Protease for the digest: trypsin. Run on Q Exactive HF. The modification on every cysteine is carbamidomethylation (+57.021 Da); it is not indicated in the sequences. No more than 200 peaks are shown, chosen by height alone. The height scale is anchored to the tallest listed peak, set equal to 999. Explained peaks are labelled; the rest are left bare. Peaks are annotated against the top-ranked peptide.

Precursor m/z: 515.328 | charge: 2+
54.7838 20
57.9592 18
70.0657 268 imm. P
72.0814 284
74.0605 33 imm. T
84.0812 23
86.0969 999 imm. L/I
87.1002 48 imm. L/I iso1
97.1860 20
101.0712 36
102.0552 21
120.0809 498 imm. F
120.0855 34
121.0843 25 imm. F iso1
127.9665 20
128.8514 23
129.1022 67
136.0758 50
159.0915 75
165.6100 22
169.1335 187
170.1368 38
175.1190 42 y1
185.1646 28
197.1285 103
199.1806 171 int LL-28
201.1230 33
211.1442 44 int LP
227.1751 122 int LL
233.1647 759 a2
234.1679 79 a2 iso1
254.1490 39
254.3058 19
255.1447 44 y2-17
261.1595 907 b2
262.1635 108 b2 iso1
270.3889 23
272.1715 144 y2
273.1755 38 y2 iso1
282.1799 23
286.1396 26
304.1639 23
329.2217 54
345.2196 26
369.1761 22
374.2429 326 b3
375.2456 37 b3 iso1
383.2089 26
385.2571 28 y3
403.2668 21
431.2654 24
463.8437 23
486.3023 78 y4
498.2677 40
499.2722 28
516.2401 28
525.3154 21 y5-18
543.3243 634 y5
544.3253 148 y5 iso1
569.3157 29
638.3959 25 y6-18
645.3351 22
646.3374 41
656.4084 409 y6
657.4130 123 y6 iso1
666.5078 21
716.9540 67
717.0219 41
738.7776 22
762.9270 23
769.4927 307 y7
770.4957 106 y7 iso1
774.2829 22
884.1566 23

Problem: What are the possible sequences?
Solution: FLLLGTLPR
Certainty: very high

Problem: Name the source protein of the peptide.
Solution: Vacuolar protein sorting/targeting protein 10 (CNAG_02223, J9VM96), residues 567 to 575.

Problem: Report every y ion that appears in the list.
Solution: y1, y2, y3, y4, y5, y6 and y7.

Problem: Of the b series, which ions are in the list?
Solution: b2 and b3.

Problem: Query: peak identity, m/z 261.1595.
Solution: The peak at m/z 261.1595 is assigned to b2, which represents the first 2 residues (FL), charge 1+.